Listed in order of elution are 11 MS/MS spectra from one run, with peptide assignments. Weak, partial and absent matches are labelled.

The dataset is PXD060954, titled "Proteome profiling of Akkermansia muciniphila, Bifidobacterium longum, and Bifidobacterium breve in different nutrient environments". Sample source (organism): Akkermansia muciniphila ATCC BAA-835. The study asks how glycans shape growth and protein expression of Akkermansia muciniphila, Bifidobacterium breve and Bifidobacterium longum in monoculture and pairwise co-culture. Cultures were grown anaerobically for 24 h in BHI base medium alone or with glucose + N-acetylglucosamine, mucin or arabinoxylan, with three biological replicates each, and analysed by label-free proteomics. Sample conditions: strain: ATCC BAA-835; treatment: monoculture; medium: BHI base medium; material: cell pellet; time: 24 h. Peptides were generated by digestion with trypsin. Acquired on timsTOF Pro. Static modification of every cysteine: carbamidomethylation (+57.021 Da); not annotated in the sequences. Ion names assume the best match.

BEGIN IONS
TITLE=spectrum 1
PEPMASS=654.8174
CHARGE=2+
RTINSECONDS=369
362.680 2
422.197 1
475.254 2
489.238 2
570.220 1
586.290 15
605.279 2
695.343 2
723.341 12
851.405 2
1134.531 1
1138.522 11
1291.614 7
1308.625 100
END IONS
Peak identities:
489.24 y4
851.41 y7 +QHP
1138.52 y10 +SAE
605.28 y11^2 +A
586.29 b6
723.34 b7 +H
1134.53 b11
695.34 a7
1308.63 precursor
Sequence: VASAEQHPQADR, probability 0.99
PTMs: none | Calculated monoisotopic mass: 1307.6218 Da | Protein match: Phenylalanine--tRNA ligase beta subunit (pheT, B2UP38) | Position in protein: 51-62 | Protein's organism: Akkermansia muciniphila | Residues whose order the peaks leave open: S3-E5, Q9-D11

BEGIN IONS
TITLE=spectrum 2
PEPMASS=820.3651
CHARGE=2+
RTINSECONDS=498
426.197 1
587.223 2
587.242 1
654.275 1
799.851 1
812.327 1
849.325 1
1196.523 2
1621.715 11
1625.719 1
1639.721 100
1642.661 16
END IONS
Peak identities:
587.24 y4
849.33 y6 +FD
1196.52 y9 +PIH
654.28 y10-H2O^2
426.20 b4-H2O
1639.72 precursor
Sequence: EGKEPIHFDHDCR, probability 0.90
PTMs: only the fixed ones | Calculated monoisotopic mass: 1638.7209 Da | Protein match: 4Fe-4S ferredoxin iron-sulfur binding domain protein (Amuc_0984, B2UQS8) | Position in protein: 51-63 | Protein's organism: Akkermansia muciniphila | Residues whose order the peaks leave open: E1-E4, P5-H7, F8-D9, H10-R13

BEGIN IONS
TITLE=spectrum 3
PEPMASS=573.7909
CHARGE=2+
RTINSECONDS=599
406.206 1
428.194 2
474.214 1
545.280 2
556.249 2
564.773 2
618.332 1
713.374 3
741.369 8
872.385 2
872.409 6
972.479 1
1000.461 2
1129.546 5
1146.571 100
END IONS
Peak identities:
406.21 y3 +MQK
474.21 b4
741.37 b7 +VPA
872.41 b8 +M
1000.46 b9 +Q
972.48 y9-H2O
556.25 b5-NH3
428.19 b8-NH3^2
713.37 a7
1146.57 precursor
Sequence: RGEMVPAMQK, probability 0.90
PTMs: none | Calculated monoisotopic mass: 1145.5685 Da | Protein match: Peptidase M16 domain protein (Amuc_0576, B2UPD6) | Position in protein: 74-83 | Protein's organism: Akkermansia muciniphila | Residues whose order the peaks leave open: R1-M4, V5-A7

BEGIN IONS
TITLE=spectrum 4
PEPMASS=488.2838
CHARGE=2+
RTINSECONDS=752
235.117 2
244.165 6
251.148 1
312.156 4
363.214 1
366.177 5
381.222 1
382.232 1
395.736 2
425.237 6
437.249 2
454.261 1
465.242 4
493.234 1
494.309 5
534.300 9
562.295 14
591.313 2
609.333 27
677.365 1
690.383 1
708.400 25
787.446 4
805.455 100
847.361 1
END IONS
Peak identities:
244.17 y2 +PK
381.22 y3 +H
494.31 y4 +I
609.33 y5 +D
708.40 y6 +V
805.46 y7 +P
363.21 y3-H2O
690.38 y6-H2O
787.45 y7-H2O
235.12 internal-HP
251.15 internal-IH
312.16 internal-PVD
366.18 internal-DIH
425.24 internal-IPVD
465.24 internal-VDIH
562.30 internal-PVDIH
Sequence: GIPVDIHPK, probability 0.99
PTMs: none | Calculated monoisotopic mass: 974.5549 Da | Protein match: DNA gyrase subunit B (gyrB, B2URM5) | Position in protein: 92-100 | Protein's organism: Akkermansia muciniphila | Residues whose order the peaks leave open: G1-I2, P8-K9

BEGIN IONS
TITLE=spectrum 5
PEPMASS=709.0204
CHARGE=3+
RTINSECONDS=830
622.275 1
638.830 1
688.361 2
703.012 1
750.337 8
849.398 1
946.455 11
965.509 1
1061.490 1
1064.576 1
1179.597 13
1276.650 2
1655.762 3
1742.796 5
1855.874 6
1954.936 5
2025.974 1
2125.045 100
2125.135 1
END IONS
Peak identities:
622.28 y5
750.34 y7 +GA
849.40 y8 +V
946.46 y9 +P
1061.49 y10 +D
1655.76 y15
1742.80 y16 +S
1855.87 y17 +I
1954.94 y18 +V
2025.97 y19 +A
965.51 b9
1064.58 b10 +V
1179.60 b11 +D
1276.65 b12 +P
638.83 b12^2
688.36 b13^2 +V
703.01 precursor-H2O^3
2125.05 precursor
Sequence: VAVISHDDKVDPVGACVGMR, probability 0.99
PTMs: only the fixed ones | Calculated monoisotopic mass: 2124.0456 Da | Protein match: Transcription termination/antitermination protein NusA (nusA, B2UQQ4) | Position in protein: 240-259 | Protein's organism: Akkermansia muciniphila | Residues whose order the peaks leave open: H6-K9, G14-A15, C16-R20

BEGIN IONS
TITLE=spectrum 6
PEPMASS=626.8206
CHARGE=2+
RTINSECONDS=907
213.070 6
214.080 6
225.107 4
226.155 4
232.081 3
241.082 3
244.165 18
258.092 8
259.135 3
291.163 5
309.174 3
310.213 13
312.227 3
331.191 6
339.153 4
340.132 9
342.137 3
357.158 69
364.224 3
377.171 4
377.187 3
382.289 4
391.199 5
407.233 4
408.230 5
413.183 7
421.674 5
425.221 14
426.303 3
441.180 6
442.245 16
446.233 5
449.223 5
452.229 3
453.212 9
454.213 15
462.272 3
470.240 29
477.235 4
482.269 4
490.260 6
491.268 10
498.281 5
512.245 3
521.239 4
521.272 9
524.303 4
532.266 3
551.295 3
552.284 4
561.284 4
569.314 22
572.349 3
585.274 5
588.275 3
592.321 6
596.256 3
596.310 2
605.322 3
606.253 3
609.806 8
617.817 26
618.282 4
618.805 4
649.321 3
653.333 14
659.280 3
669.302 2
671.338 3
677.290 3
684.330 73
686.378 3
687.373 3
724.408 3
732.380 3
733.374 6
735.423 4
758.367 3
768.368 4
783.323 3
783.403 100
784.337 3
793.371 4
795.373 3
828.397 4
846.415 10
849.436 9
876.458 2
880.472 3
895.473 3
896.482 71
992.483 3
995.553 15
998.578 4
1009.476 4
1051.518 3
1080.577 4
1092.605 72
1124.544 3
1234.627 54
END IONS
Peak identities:
244.17 y2 +PK
407.23 y3 +Y
521.27 y4 +N
684.33 y5 +Y
783.40 y6 +V
896.48 y7 +I
995.55 y8 +V
498.28 y8^2
1092.61 y9 +P
258.09 b2 +CP
357.16 b3 +V
470.24 b4 +I
569.31 b5 +V
732.38 b6 +Y
846.42 b7 +N
1009.48 b8 +Y
226.16 y2-H2O
339.15 b3-H2O
452.23 b4-H2O
551.30 b5-H2O
828.40 b7-H2O
442.25 a4
617.82 precursor-H2O^2
310.21 internal-PVI
312.23 internal-VIV
Sequence: CPVIVYNYPK, probability 0.99
PTMs: only the fixed ones | Calculated monoisotopic mass: 1251.6322 Da | Protein match: Asparagine--tRNA ligase (asnS, B2UPZ1) | Position in protein: 342-351 | Protein's organism: Akkermansia muciniphila | Residues whose order the peaks leave open: P9-K10

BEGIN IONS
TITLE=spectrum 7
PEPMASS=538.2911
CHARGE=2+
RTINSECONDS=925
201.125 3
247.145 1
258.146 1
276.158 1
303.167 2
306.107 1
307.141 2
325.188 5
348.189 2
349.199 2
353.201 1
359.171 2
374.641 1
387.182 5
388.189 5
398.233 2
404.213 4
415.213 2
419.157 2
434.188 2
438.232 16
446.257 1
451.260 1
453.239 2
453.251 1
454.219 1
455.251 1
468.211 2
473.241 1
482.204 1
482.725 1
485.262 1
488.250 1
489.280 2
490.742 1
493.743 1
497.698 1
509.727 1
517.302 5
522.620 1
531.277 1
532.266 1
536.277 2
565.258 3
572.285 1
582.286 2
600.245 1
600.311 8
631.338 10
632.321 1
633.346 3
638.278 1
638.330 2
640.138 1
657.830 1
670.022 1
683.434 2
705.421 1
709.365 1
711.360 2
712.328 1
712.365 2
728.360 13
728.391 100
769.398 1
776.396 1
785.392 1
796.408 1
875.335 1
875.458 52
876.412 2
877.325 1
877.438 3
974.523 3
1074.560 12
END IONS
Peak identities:
276.16 y2 +EK
404.21 y3 +Q
517.30 y4 +L
631.34 y5 +N
728.39 y6 +P
875.46 y7 +F
438.23 y7^2
974.52 y8 +V
201.13 b2 +TV
348.19 b3 +F
258.15 y2-H2O
387.18 y3-NH3
711.36 y6-NH3
247.15 internal-VF
325.19 internal-PNL
359.17 internal-FPN
582.29 internal-PNLQE
Sequence: TVFPNLQEK, probability 0.99
PTMs: none | Calculated monoisotopic mass: 1074.5710 Da | Protein match: Large ribosomal subunit protein bL28 (rpmB, B2URC9) | Position in protein: 41-49 | Protein's organism: Akkermansia muciniphila | Residues whose order the peaks leave open: E8-K9

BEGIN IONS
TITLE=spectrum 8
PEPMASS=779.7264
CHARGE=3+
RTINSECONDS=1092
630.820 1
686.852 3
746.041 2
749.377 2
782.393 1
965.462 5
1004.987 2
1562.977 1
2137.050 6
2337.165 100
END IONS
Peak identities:
965.46 y8
1004.99 y17^2
2137.05 y18 +K
686.85 b12^2
2337.17 precursor
Sequence: TVKEDTFTSIHISEFEVQAR, probability 0.60

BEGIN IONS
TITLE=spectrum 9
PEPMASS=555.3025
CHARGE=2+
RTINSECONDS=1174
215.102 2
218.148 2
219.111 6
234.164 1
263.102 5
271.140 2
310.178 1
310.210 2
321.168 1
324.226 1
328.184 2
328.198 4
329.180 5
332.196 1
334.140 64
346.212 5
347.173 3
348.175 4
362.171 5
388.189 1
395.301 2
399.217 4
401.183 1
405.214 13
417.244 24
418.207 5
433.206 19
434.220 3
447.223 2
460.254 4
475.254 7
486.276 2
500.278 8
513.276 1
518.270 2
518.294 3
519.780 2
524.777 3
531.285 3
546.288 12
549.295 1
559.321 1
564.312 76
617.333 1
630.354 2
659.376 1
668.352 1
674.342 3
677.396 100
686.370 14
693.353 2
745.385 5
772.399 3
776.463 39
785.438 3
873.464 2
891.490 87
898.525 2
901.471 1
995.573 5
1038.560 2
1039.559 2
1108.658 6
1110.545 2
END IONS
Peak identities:
218.15 y2 +AK
346.21 y3 +Q
417.24 y4 +A
564.31 y5 +F
677.40 y6 +I
776.46 y7 +V
891.49 y8 +D
1038.56 y9 +F
519.78 y9^2
219.11 b2 +AF
334.14 b3 +D
433.21 b4 +V
546.29 b5 +I
693.35 b6 +F
328.20 y3-H2O
329.18 y3-NH3
405.21 a4
518.29 a5
215.10 internal-DV
263.10 internal-FD
271.14 internal-AQA
328.18 internal-DVI
332.20 internal-IFA
362.17 internal-FDV
418.21 internal-FAQA
460.25 internal-IFAQ
475.25 internal-FDVI
1039.56 y9+i
Sequence: AFDVIFAQAK, probability 0.99
PTMs: none | Calculated monoisotopic mass: 1108.5917 Da | Protein match: Large ribosomal subunit protein bL20 (rplT, B2ULJ1) | Position in protein: 105-114 | Protein's organism: Akkermansia muciniphila | Residues whose order the peaks leave open: A9-K10
Probable second peptide in the scan: LPLVPLAEEK (2+), giving b3 324.23, y6 686.37, y7 785.44, y8 898.53, y9 995.57

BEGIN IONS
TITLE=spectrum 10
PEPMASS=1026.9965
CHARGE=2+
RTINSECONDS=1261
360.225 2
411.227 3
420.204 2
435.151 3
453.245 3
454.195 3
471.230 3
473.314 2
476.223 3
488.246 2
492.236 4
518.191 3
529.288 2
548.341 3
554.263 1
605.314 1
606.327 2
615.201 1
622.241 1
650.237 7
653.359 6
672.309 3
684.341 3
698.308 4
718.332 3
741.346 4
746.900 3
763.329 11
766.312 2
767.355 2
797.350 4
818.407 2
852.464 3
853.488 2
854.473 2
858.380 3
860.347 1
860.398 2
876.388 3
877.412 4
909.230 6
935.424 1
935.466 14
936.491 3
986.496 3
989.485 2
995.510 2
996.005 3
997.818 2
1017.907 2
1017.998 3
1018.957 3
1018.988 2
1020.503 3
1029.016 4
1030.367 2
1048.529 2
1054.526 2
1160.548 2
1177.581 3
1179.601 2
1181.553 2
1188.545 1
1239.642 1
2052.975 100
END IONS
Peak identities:
420.20 y3 +NMR
935.47 y8
1177.58 y11 +GGQ
435.15 b4
650.24 b6 +TN
763.33 b7 +L
1160.55 y11-NH3
518.19 b5-H2O
1018.00 precursor-H2O^2
2052.98 precursor
Sequence: M[Oxidation]EASTNLIGGQPFSIANMR, probability 0.90
PTMs: oxidation on M1 | Calculated monoisotopic mass: 2051.9768 Da | Protein match: Tryptophanase (Amuc_1995, B2UP35) | Position in protein: 194-212 | Protein's organism: Akkermansia muciniphila | Residues whose order the peaks leave open: M1-S4, T5-N6, G9-Q11, P12-A16, N17-R19

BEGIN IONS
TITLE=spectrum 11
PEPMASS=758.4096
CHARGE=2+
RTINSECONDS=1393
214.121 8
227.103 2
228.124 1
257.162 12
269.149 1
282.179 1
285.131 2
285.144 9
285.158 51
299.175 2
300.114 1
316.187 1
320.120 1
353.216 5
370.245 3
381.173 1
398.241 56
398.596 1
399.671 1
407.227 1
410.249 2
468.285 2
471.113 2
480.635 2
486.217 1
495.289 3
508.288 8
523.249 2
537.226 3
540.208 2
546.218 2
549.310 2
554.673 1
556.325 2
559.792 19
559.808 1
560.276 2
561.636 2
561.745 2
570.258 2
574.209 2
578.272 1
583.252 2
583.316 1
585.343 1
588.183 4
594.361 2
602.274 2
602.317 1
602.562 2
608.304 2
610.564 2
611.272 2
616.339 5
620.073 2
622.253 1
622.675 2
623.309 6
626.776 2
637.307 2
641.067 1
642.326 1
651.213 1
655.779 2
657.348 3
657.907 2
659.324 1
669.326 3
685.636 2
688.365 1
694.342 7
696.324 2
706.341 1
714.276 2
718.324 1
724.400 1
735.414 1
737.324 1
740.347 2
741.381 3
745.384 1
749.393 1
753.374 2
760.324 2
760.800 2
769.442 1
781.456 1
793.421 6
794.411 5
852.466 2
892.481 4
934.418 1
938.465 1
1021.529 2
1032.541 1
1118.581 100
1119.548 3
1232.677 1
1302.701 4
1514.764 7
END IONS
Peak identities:
508.29 y4
623.31 y5 +D
694.34 y6 +A
793.42 y7 +V
892.48 y8 +V
1021.53 y9 +E
1118.58 y10 +P
559.79 y10^2
616.34 y11^2 +I
1302.70 y12 +A
214.12 b2 +NV
285.16 b3 +A
398.24 b4 +I
495.29 b5 +P
257.16 a3
370.25 a4
749.39 precursor-H2O^2
227.10 internal-PE
282.18 internal-AIP
Sequence: NVAIPEVVADYIGR, probability 0.99
PTMs: none | Calculated monoisotopic mass: 1514.8093 Da | Protein match: ATPase associated with various cellular activities AAA_3 (Amuc_1170, B2URB0) | Position in protein: 226-239 | Protein's organism: Akkermansia muciniphila | Residues whose order the peaks leave open: N1-V2, Y11-R14